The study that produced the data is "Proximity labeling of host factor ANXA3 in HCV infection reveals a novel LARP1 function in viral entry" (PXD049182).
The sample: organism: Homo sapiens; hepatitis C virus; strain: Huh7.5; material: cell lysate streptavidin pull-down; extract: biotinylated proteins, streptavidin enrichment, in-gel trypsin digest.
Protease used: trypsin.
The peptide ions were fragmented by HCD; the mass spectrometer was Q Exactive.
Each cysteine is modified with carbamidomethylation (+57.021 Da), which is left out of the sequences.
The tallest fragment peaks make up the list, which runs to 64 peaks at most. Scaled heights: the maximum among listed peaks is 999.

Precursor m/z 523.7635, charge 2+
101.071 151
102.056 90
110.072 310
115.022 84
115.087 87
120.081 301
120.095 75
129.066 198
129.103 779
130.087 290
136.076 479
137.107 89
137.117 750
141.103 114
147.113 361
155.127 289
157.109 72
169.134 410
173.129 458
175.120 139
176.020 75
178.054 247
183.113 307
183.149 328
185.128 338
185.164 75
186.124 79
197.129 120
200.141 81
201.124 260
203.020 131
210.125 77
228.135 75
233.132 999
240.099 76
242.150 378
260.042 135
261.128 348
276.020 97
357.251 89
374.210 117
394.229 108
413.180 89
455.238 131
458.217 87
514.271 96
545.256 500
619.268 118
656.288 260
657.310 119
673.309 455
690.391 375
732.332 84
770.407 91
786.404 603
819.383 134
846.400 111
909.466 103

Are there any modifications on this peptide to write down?
Yes, this peptide carries oxidation on M1 and a heavy SILAC label on R9.

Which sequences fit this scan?
1. M[Oxidation]LLQSSEGR[Label:13C(6)15N(4)] | 99%

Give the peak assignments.
m/z 185.128: y1
m/z 242.150: y2
m/z 458.217: y4
m/z 545.256: y5
m/z 673.309: y6
m/z 786.404: y7
m/z 261.128: b2
m/z 374.210: b3
m/z 656.288: y6-NH3
m/z 197.129: b2-CH4SO
m/z 233.132: a2
m/z 101.071: Q immonium
m/z 102.056: E immonium